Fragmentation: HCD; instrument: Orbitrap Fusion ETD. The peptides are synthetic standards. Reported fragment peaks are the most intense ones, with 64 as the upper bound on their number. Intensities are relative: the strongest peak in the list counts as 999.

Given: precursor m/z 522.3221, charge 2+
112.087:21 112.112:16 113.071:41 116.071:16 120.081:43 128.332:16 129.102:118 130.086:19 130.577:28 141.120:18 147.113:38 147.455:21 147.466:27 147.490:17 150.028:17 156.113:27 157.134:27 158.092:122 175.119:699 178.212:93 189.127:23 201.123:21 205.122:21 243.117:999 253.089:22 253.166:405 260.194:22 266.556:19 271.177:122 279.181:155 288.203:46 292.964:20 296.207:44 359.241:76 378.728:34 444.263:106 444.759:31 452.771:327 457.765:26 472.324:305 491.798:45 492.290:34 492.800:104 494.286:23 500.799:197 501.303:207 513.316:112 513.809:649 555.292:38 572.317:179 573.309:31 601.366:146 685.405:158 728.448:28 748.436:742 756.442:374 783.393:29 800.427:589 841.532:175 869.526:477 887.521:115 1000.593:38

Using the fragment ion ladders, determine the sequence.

The precursor m/z of 522.3221 at charge 2+ translates to a neutral mass of 1042.630 Da.

We read the y series from the C-terminus, starting from water plus a proton (19.018):
y1 175.119: +156.101 = R
y2 288.203: +113.084 = L/I
y3 359.241: +71.038 = A
y4 472.324: +113.083 = L/I
y5 601.366: +129.042 = E
y6 748.436: +147.070 = F
MH+ minus the last y ion: 295.20 = an unassigned stretch

b ladder as read from the N-terminus, with a proton (1.007) as the base:
b ion 296.207: +295.200 = an unassigned stretch
b ion 572.317: +276.110 = tentatively E + F, order unknown
b ion 685.405: +113.088 = L/I
b ion 756.442: +71.037 = A
b ion 869.526: +113.084 = L/I
Remaining mass between the last b ion and MH+ - H2O: 156.10 = R

Reading, N- to C-terminus: [295.200 Da]FELALR (unresolved stretches are given as masses). L is written for L/I.

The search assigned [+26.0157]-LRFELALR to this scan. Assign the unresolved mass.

The gap of 295.200 is [+26.0157]-LR, calculated 295.201.
Calculated mass 1042.629 Da; observed 1042.630 Da.

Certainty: 85%
Peak labels: y1 175.119, y2 288.203, y3 359.241, y4 472.324, y5 601.366, y6 748.436, y7++ 452.771, b2 296.207, b4 572.317, b5 685.405, b6 756.442, b6++ 378.728, b7 869.526, y1-NH3 158.092, y2-NH3 271.177, y7-NH3++ 444.263, b2-NH3 279.181, b4-NH3 555.292, a1 112.112, a6 728.448, a7 841.532, precursor-H2O++ 513.316, precursor-NH3++ 513.809, immonium R-NH3 112.087, immonium F 120.081